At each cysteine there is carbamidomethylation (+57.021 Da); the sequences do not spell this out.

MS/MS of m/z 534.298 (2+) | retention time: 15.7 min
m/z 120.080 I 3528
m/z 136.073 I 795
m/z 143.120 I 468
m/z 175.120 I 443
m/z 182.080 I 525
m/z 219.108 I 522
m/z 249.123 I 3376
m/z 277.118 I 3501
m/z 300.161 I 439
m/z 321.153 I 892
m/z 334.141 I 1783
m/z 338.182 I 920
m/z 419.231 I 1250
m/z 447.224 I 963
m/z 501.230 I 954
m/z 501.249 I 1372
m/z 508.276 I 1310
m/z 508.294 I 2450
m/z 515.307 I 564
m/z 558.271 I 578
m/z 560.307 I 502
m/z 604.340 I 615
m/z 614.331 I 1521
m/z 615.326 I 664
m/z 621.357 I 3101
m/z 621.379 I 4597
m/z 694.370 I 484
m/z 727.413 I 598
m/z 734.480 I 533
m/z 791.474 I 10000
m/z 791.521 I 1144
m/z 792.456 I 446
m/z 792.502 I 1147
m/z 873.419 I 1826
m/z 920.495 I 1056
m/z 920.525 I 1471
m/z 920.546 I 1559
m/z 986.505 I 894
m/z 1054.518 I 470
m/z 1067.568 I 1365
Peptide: FEGILGLYR, probability 99%
Modified residues: none; Chemical formula: C51H78N12O13; Monoisotopic mass: 1066.5811 Da; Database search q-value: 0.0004; From protein: Calcium-binding mitochondrial carrier protein Aralar1 (A0A0K0ETK8); Position in protein: 444-452; Organism: Strongyloides stercoralis; Measured neutral mass: 1066.581 Da
Fragment matches: y1 = 175.120, y2 = 338.182, y4 = 508.294, y5 = 621.379, y7 = 791.474, y8 = 920.525, b2 = 277.118, b3 = 334.141, b4 = 447.224, b5 = 560.307, y2-17 = 321.153, y5-17 = 604.340, a2 = 249.123, a4 = 419.231, F immonium = 120.080, Y immonium = 136.073

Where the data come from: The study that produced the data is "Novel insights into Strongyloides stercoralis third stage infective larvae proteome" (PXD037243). The sample is from Strongyloides stercoralis. The study characterises the proteome of Strongyloides stercoralis infective third-stage larvae (iL3) cultured from the stool of an infected person. Identified proteins were annotated by GO and InterPro terms and screened for low homology and predicted B-cell epitopes to propose serodiagnostic candidates. There is no comparison between conditions. Conditions of this sample: material: infective third-stage larvae (iL3); time: 3 days agar plate culture; extract: RapiGest SF in TEAB lysate, tryptic digest. The peptides result from digestion with trypsin. MS/MS acquired on TripleTOF 5600.